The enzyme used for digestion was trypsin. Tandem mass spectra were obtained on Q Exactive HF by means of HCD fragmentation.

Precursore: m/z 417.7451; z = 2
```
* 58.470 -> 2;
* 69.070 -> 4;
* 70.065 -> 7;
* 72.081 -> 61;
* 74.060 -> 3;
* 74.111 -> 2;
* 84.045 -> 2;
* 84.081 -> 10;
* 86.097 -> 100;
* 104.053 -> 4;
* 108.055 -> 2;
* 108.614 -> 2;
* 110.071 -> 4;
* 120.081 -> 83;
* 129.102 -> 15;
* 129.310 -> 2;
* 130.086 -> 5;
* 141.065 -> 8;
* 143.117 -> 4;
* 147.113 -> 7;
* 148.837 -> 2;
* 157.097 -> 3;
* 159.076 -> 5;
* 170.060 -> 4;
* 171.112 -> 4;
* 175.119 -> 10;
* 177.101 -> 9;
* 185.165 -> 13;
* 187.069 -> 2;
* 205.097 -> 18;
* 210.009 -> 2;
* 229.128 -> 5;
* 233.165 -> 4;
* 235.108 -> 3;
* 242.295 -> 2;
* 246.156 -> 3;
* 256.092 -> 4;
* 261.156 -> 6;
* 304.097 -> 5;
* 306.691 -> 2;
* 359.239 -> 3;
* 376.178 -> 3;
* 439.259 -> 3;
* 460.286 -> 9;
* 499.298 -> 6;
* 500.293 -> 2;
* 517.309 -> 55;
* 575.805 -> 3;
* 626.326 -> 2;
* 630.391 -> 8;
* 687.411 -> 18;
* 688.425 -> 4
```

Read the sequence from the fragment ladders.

Precursor m/z 417.7451 at 2+ works out to 833.476 Da neutral mass.

y series, C-terminal residue first, counted from water plus a proton (19.018):
y1 175.119: +156.101 = R
y2 246.156: +71.037 = A
y3 359.239: +113.083 = L/I
y4 460.286: +101.047 = T
y5 517.309: +57.023 = G
y6 630.391: +113.082 = L/I
y7 687.411: +57.020 = G
MH+ exceeds the last y ion by 147.07, corresponding to F

The peptide comes out as FGIGTIAR, calculated mass 833.476 Da. The mass differences alone cannot distinguish L from I.

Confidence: confident, 99%
Peak annotations: imm T 74.060; imm L/I 86.097; imm F 120.081; int. GT-H2O 141.065; int. GI-CO 143.117; int. GT 159.076; int. GI 171.112; y1 175.119; a2 177.101; b2 205.097; y2-NH3 229.128; y2 246.156; y6-H2O++ 306.691; y3 359.239; y4 460.286; y5-H2O 499.298; y5 517.309; y6 630.391; y7 687.411